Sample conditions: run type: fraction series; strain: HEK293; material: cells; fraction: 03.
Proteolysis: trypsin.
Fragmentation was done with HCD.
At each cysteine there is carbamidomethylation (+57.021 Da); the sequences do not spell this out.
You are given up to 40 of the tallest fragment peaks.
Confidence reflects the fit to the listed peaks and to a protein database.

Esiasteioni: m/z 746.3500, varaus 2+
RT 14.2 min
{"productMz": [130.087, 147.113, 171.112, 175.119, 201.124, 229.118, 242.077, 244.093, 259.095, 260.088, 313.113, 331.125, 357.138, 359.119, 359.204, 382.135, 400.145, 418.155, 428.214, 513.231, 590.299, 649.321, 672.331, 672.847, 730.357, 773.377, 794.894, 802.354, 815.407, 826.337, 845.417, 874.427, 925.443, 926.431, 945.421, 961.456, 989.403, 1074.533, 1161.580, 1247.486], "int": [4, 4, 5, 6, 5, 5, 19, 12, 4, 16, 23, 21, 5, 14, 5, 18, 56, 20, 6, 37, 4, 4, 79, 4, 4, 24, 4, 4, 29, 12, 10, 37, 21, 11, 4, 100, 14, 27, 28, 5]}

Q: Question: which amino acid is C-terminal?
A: Arginine [R].

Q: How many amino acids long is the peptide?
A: It has 14 residues.

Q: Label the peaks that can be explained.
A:
y1 +R 175.119
y3 +SP 359.204
y6 +PSE 672.331
y7 +T 773.377
y8 +T 874.427
y9 +S 961.456
y10 +L 1074.533
y11 +S 1161.580
b2 +(+43.01)-DT 260.088
b3 +A 331.125
b4 +S 418.155
b2-H2O 242.077
b3-H2O 313.113
b4-H2O 400.145
b5-H2O 513.231
b8-H2O 802.354
SL internal 201.124

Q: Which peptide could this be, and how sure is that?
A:
1) (+43.01)-DTASLSTTPSESPR: almost certain

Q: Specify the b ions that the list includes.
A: b2, b3 and b4.

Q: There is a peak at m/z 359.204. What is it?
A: What appears at m/z 359.204 is y3, namely the last 3 residues (SPR), charge 1+.

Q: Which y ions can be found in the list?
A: y1, y3, y6, y7, y8, y9, y10 and y11.

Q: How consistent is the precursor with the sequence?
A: Calculated m/z: 746.3497; error: +0.4 ppm.